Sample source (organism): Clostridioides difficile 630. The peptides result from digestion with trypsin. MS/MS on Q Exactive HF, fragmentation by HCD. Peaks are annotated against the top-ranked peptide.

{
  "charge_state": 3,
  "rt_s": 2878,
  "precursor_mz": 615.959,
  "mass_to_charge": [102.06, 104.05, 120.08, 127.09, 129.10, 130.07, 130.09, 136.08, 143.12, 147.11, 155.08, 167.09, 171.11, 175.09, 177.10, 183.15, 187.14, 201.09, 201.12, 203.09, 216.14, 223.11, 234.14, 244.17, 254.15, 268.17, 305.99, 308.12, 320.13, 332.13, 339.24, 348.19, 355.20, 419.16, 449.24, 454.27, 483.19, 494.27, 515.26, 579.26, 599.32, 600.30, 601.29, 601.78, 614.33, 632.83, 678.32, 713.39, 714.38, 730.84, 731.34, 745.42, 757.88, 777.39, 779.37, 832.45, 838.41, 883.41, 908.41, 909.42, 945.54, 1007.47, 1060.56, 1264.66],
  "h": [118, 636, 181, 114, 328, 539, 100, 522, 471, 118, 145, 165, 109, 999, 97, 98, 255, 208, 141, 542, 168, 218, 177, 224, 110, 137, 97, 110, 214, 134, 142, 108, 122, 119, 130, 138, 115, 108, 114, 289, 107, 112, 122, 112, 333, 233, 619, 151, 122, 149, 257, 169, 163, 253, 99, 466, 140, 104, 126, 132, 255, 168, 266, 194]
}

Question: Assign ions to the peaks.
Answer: 175.09: a2, 104.05: imm M, 203.09: b2, 136.08: imm Y, 832.45: y8, 129.10: y1-H2O, 1060.56: y10, 945.54: y9, 632.83: y12²⁺, 320.13: internal-GFD, 201.09: internal-AE, 1264.66: y12, 120.08: imm F, 234.14: y2, 745.42: y7, 216.14: y2-H2O, 757.88: y14²⁺, 201.12: internal-IS, 332.13: b3, 449.24: y4, 419.16: b4, 147.11: y1, 102.06: imm E, 483.19: internal-YGFD, 600.30: y6-NH3, 308.12: internal-SYG, 348.19: y3, 599.32: y6-H2O, 130.09: y1-NH3

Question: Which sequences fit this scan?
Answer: MAESYGFDISKPATNSK 99%

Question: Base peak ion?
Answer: m/z 175.09 is due to a2, that is, the first 2 residues (MA), charge 1+, minus CO.